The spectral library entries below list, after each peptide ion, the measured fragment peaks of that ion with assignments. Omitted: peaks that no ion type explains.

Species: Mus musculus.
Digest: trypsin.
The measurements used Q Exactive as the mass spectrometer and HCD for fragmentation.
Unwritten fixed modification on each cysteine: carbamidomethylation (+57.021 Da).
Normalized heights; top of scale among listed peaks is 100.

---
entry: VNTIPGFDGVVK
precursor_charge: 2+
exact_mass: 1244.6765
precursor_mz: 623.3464
peak_mz: [86.0970, 87.0557, 120.0810, 127.0869, 129.1024, 130.0865, 147.1127, 155.0816, 186.1237, 187.1441, 197.0920, 197.1288, 198.0872, 214.1187, 215.1381, 216.0982, 246.1810, 287.1712, 297.1557, 302.1501, 311.1714, 315.1662, 329.1826, 400.2554, 402.2712, 409.7241, 410.2380, 417.1768, 428.2514, 474.1985, 517.2994, 573.2672, 664.3666, 721.3893, 800.4323, 818.4407, 931.5245, 1032.5735]
rel_int: [12, 1, 2, 2, 5, 2, 4, 3, 3, 5, 6, 3, 6, 38, 1, 6, 4, 3, 57, 4, 4, 52, 1, 4, 14, 11, 13, 10, 1, 5, 3, 15, 2, 5, 4, 100, 5, 5]
annotation: ["imm L/I", "imm N", "imm F", "PG-CO internal", "y1-H2O", "y1-NH3", "y1", "PG internal", "a2", "TI-CO internal", "b2-NH3", "TI-H2O internal", "NT-H2O internal", "b2", "TI internal", "NT internal", "y2", "a3", "b3-H2O", "PGF internal", "NTI-H2O internal", "b3", "NTI internal", "a4", "y4", "y8 2+", "b4-H2O", "PGFD internal", "b4", "PGFDG internal", "y5", "PGFDGV internal", "y6", "y7", "y8-H2O", "y8", "y9", "y10"]
Estimated confidence: 0.99

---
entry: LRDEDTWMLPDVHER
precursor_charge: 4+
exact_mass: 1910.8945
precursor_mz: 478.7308
peak_mz: [159.0918, 175.1190, 185.0918, 213.0873, 217.1371, 221.1131, 237.1352, 245.1317, 249.1235, 253.1664, 270.1928, 270.6481, 290.1319, 304.1613, 312.1568, 318.1252, 328.1615, 376.6883, 385.2198, 433.2308, 441.2214, 449.7079, 486.2667, 514.2617, 540.2903, 583.2817, 629.2889, 655.3164, 702.3422, 712.3238, 730.3374, 735.3433, 752.3687, 865.4568, 888.4245, 898.4017, 916.4166, 996.4911, 1047.4575]
rel_int: [72, 24, 4, 14, 46, 7, 3, 9, 3, 7, 3, 13, 8, 11, 3, 7, 6, 100, 4, 15, 15, 3, 5, 9, 31, 4, 57, 30, 8, 16, 40, 3, 76, 9, 4, 3, 10, 3, 3]
annotation: ["imm W", "y1", "PD-CO internal", "PD internal", "ML-CO internal", "y3 2+", "VH internal", "ML internal", "b4-NH3 2+", "b2-NH3", "b2", "y4 2+", "WM-CO internal", "y2", "PDV internal", "WM internal", "y5 2+", "y6 2+", "b3", "y7 2+", "y3", "b7-H2O 2+", "a4", "b4", "y4", "y9-NH3 2+", "b5", "y5", "a6", "b6-H2O", "b6", "y6-NH3", "y6", "y7", "a7", "b7-H2O", "b7", "y8", "b8"]
Estimated confidence: 0.99